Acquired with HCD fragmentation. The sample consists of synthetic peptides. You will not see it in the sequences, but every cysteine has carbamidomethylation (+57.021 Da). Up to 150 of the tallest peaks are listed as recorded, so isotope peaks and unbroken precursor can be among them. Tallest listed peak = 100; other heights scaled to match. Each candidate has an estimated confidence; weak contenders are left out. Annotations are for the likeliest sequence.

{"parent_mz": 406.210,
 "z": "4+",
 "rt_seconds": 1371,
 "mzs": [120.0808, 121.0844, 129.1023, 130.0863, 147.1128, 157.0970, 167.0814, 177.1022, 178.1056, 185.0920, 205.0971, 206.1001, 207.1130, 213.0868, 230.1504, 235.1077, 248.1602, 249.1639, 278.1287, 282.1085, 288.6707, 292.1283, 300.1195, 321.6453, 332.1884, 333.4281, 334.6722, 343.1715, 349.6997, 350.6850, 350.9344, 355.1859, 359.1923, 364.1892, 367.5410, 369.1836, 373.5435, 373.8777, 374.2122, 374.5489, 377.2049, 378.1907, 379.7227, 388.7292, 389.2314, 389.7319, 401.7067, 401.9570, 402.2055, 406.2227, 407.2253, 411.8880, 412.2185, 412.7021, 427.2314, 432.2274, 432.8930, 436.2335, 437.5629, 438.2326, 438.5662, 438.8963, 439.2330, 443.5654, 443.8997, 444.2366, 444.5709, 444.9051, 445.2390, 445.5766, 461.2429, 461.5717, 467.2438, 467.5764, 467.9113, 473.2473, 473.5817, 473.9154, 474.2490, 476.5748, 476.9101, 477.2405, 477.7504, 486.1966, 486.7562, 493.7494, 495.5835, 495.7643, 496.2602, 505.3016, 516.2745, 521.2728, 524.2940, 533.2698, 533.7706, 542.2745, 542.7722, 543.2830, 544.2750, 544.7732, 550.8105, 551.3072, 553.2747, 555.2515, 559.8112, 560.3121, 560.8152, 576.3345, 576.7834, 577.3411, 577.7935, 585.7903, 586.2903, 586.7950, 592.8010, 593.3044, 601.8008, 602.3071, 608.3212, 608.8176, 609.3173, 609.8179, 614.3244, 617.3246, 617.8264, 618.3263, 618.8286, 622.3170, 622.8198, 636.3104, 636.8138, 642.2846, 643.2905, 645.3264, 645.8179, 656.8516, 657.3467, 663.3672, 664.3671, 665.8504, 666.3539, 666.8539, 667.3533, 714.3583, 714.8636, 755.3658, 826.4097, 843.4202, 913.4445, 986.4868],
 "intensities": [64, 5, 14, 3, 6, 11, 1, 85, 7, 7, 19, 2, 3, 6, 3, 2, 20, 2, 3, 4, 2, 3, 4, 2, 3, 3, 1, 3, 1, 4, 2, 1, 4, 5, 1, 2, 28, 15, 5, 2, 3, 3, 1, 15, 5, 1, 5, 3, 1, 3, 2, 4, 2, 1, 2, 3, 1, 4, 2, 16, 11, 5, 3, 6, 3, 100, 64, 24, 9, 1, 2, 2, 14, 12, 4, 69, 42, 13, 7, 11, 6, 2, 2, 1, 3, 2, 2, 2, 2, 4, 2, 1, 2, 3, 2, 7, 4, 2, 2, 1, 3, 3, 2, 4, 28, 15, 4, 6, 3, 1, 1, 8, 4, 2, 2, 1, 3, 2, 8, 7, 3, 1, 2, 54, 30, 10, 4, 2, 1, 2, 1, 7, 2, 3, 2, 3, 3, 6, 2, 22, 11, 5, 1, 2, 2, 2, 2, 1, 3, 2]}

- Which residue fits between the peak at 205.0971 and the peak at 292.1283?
  The two peaks differ by 87.0312; this matches serine (S), residue mass 87.0320.

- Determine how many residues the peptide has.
  The peptide is 15 residues long.

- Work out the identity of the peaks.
  y1 +K 147.1128
y2 +T 248.1602
y3 +E 377.2049
y4 +K 505.3016
y5 +A 576.3345
y5++ 288.6707
y6 +S 663.3672
y6++ 332.1884
y7++ +L 388.7292
y9++ +RD 524.2940
y10++ +A 559.8112
y10+++ 373.5435
y11++ +D 617.3246
y11+++ 411.8880
y12++ +P 665.8504
y12+++ 444.2366
y12++++ 333.4281
y13+++ +S 473.2473
y13++++ 355.1859
b2 +GF 205.0971
b3 +S 292.1283
y1-H2O 129.1023
y1-NH3 130.0863
y2-H2O 230.1504
y3-H2O 359.1923
y7-H2O++ 379.7227
y10-H2O++ 550.8105
y11-H2O++ 608.3212
y12-H2O++ 656.8516
b5-H2O 486.1966
a2 177.1022
p-H2O++++ 401.7067
p-NH3++++ 401.9570
internal-SP-CO 157.0970
internal-SP-H2O 167.0814
internal-SP 185.0920
internal-FS-CO 207.1130
internal-PD 213.0868
internal-FS 235.1077
internal-SPD-H2O 282.1085
internal-SPD 300.1195
internal-DAR 343.1715
internal-PDARD 555.2515
F immonium 120.0808
F immonium iso1 121.0844
a2 iso1 178.1056
b2 iso1 206.1001
y2 iso1 249.1639
y10+++ iso1 373.8777
y10+++ iso2 374.2122
y10+++ iso3 374.5489
y7++ iso1 389.2314
y7++ iso2 389.7319
p-NH3++++ iso1 402.2055
y11+++ iso1 412.2185
y12+++ iso1 444.5709
y12+++ iso2 444.9051
y12+++ iso3 445.2390
y13+++ iso1 473.5817
y13+++ iso2 473.9154
y13+++ iso3 474.2490
y10-H2O++ iso1 551.3072
y10++ iso1 560.3121
y10++ iso2 560.8152
y5 iso1 577.3411
y11-H2O++ iso1 608.8176
y11-H2O++ iso2 609.3173
y11-H2O++ iso3 609.8179
y11++ iso1 617.8264
y11++ iso2 618.3263
y11++ iso3 618.8286
y6 iso1 664.3671
y12++ iso1 666.3539
y12++ iso2 666.8539
y12++ iso3 667.3533

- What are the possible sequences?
  - GFSPDARDLSAKETK (prob. 0.99)